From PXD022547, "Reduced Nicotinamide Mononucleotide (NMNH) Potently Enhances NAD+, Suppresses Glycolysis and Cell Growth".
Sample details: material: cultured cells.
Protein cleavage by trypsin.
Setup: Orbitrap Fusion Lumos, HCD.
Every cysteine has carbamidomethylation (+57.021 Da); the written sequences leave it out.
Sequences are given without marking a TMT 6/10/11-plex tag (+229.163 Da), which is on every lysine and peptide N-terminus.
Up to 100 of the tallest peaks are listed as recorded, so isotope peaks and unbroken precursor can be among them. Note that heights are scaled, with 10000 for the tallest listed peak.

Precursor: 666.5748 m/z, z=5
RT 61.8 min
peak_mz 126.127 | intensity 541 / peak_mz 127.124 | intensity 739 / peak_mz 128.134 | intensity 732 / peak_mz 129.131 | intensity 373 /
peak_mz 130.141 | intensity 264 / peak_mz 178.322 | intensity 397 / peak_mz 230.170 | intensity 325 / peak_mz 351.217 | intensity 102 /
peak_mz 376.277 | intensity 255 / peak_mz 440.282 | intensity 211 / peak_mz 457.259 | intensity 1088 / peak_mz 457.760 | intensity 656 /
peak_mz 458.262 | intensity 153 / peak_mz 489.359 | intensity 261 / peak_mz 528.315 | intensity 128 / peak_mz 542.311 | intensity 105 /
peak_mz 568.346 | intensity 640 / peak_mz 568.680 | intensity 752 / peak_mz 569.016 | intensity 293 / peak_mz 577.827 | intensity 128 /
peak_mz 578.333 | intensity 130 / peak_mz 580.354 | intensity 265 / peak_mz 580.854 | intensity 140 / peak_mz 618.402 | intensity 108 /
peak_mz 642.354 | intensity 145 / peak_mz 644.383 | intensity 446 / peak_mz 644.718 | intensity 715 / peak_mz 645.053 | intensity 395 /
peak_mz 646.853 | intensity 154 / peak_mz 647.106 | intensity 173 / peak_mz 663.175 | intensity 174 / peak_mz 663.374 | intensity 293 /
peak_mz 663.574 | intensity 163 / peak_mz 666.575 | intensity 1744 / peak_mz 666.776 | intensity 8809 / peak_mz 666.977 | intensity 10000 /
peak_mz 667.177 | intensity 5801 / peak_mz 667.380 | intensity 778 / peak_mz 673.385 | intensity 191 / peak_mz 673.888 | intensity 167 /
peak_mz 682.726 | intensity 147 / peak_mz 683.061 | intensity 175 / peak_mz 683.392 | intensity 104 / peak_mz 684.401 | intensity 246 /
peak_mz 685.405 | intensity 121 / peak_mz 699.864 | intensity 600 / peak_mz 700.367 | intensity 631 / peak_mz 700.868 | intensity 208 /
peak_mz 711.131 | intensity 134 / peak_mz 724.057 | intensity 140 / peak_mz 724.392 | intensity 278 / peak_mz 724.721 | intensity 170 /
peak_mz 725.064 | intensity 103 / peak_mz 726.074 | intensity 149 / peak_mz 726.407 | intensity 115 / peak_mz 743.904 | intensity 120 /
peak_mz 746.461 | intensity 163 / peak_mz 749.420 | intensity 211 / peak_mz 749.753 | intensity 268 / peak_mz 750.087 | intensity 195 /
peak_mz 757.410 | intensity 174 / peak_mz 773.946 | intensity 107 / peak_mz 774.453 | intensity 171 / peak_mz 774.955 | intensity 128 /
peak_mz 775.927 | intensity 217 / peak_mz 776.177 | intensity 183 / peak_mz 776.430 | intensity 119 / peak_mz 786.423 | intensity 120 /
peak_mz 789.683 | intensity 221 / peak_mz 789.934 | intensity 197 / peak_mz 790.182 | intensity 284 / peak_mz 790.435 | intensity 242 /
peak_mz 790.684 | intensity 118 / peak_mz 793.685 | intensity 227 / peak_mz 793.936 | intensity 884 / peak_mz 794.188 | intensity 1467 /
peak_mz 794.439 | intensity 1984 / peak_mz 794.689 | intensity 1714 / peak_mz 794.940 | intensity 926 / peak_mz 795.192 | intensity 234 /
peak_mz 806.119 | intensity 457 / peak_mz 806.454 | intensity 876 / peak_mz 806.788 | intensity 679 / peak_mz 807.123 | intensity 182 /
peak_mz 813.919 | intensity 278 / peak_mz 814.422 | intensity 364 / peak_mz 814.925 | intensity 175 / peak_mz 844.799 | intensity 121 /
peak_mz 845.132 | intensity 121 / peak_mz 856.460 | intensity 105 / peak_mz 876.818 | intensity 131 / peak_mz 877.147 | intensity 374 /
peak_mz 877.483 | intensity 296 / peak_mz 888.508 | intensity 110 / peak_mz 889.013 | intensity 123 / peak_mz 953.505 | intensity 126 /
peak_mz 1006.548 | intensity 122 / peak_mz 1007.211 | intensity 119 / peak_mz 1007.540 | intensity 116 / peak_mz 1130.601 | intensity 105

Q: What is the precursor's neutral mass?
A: A neutral mass of 3327.838 Da follows from (m/z − 1.00728) × 5.

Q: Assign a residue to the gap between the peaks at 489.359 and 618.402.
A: The separation is 129.043, consistent with glutamate (E) at residue mass 129.043.

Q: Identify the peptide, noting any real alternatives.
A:
1. ARPFPDGLAEDIDKGEVSARQELK: 99%

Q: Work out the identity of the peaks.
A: 126.127 is reporter, 127.124 is reporter, 128.134 is reporter, 129.131 is reporter, 130.141 is reporter, 230.170 is tag ion, 351.217 is b4++, 376.277 is y1, 440.282 is b2-NH3, 457.259 is b6++, 457.760 is b6++ 13C, 458.262 is b6++ 13C2, 489.359 is y2, 542.311 is b8++, 568.346 is y11+++, 568.680 is y11+++ 13C, 569.016 is y11+++ 13C2, 577.827 is b9++, 578.333 is b9++ 13C, 580.354 is y8++, 580.854 is y8++ 13C, 618.402 is y3, 642.354 is b10++, 644.383 is y13+++, 644.718 is y13+++ 13C, 645.053 is y13+++ 13C2, 663.175 is p-NH3^5, 663.374 is p-NH3^5 13C, 663.574 is p-NH3^5 13C2, 666.575 is p^5, 673.385 is y10++, 673.888 is y10++ 13C, 682.726 is y14+++, 683.061 is y14+++ 13C, 683.392 is y14+++ 13C2, 684.401 is b4-NH3, 685.405 is b4-NH3 13C, 699.864 is b11++, 700.367 is b11++ 13C, 700.868 is b11++ 13C2, 724.057 is b16+++, 724.392 is b16+++ 13C, 724.721 is b16+++ 13C2, 746.461 is y4, 749.420 is y16+++, 749.753 is y16+++ 13C, 750.087 is y16+++ 13C2, 806.119 is y18+++, 806.454 is y18+++ 13C, 806.788 is y18+++ 13C2, 807.123 is y18+++ 13C3, 813.919 is b13++, 814.422 is b13++ 13C, 814.925 is b13++ 13C2, 876.818 is y20+++, 877.147 is y20+++ 13C, 877.483 is y20+++ 13C2, 953.505 is b7-NH3

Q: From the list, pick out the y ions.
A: y1, y2, y3, y4, y8, y10, y11, y13, y14, y16, y18 and y20.

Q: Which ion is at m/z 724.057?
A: m/z 724.057: b16+++, the first 16 residues (ARPFPDGLAEDIDKGE), charge 3+.